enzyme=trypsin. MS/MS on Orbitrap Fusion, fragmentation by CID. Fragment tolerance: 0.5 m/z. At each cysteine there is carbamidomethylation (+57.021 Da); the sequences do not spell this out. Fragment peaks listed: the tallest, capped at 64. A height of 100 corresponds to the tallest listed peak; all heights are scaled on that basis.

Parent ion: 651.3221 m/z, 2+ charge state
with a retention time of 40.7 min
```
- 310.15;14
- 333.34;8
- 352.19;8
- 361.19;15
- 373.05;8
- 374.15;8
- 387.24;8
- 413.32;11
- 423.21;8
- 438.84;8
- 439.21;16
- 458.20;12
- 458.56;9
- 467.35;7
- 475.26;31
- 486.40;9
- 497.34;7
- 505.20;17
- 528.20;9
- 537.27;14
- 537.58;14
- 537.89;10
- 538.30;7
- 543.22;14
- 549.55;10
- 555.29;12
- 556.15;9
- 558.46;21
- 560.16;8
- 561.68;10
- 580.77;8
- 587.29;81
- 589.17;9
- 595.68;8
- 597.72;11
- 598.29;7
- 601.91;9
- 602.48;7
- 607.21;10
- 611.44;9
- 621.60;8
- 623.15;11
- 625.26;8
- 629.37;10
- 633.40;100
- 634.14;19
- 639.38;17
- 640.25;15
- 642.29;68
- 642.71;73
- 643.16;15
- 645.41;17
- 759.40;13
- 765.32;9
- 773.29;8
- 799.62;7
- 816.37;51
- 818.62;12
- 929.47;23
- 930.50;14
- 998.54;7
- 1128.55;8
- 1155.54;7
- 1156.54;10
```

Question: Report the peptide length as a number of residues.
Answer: 13 residues.

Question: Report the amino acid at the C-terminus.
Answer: R, arginine.

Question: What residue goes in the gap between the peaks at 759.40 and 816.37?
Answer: The gap comes to 56.97. The residue that fits is glycine (G), residue mass 57.02.

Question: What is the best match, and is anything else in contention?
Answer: VSGELGNGINGER
Assignment confidence: firm

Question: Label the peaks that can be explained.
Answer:
ion	m/z
y(3)	361.19
y(4)	475.26
y(6)	645.41
y(7)	759.40
y(8)	816.37
y(9)	929.47
y(11)^2	558.46
y(12)^2	601.91
b(4)	373.05
b(5)	486.40
b(6)	543.22
b(11)	998.54
b(7)-18	639.38
a(7)	629.37
y(4)-17 or a(5)	458.20
precursor-18^2	642.71
y(9) M+1	930.50

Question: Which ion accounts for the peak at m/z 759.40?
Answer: The ion y(7) gives the peak at m/z 759.40; it corresponds to the last 7 residues (NGINGER), charge 1+.

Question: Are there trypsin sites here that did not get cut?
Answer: Missed cleavages: none.

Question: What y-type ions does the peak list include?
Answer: y3, y4, y6, y7, y8, y9, y11 and y12.